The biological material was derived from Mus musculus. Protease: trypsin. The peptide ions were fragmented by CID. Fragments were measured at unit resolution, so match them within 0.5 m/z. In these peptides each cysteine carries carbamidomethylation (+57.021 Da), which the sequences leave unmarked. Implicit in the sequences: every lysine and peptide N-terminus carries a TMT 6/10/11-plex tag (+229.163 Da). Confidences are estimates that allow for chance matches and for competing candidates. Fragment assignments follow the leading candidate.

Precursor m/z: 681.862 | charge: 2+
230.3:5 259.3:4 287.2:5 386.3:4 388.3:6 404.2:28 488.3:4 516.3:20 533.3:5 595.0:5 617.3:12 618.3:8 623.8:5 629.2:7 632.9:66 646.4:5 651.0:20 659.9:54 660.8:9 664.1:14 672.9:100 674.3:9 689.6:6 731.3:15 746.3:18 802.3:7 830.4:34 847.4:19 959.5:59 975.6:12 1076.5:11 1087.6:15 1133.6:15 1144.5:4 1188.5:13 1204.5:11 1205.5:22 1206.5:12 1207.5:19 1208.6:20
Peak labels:
* 404.2 = y3
* 533.3 = y4
* 746.3 = y7
* 847.4 = y8
* 975.6 = y9
* 1076.5 = y10
* 287.2 = b1
* 388.3 = b2
* 516.3 = b3
* 617.3 = b4
* 674.3 = b5
* 731.3 = b6
* 830.4 = b7
* 959.5 = b8
* 1087.6 = b9
* 1188.5 = b10
* 386.3 = y3-H2O
* 259.3 = a1
* 488.3 = a3
* 646.4 = a5
* 672.9 = precursor-H2O++
First choice: GTQTGGVEQTR, probability 99%
Modified residues: only the fixed ones | Chemical formula: C52[13C]4H96N17[15N]O21 | Theoretical neutral mass: 1361.7102 Da | Matched intensity: 56% | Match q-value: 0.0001 | Organism: Mus musculus | Observed mass: 1361.709 Da